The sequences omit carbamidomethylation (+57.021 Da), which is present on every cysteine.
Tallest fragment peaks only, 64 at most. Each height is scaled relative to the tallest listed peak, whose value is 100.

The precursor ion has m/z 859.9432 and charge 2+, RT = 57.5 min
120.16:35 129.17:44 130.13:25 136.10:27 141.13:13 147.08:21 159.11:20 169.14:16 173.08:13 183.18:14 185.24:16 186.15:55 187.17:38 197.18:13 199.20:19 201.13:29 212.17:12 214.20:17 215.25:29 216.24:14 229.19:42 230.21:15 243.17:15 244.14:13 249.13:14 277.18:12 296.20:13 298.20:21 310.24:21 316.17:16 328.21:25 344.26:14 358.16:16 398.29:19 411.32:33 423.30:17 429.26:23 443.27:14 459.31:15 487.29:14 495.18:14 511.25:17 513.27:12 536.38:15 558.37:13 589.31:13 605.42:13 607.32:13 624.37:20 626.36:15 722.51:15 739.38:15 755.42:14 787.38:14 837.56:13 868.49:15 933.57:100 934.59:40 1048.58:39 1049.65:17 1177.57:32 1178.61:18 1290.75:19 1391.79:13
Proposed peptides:
- IDVTLEDPNGEILYK: 0.99
Chemical formula: C77H123N17O27
Calculated monoisotopic mass: 1717.8774 Da
Mass error: -3.2 ppm
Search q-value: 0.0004
Measured neutral mass: 1717.872 Da
Ions assigned:
y1-H2O	129.17
Y immonium	136.10
y1	147.08
a2	201.13
b2	229.19
y2 or b3-H2O	310.24
b3	328.21
b4-H2O	411.32
y3	423.30
b4	429.26
y4	536.38
y10^2	589.31
y6	722.51
y8	933.57
y8 M+1	934.59
y9	1048.58
y9 M+1	1049.65
y10	1177.57
y10 M+1	1178.61
y11	1290.75
y12	1391.79

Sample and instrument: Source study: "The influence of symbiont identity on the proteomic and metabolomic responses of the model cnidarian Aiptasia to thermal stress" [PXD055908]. This one is from Exaiptasia diaphana. Experimental condition: material: host tissue fraction (symbionts removed). The protein sample was treated with trypsin for digestion. Fragmentation: HCD; instrument: Orbitrap Fusion Lumos. Expect fragment mass errors of up to 0.5 m/z.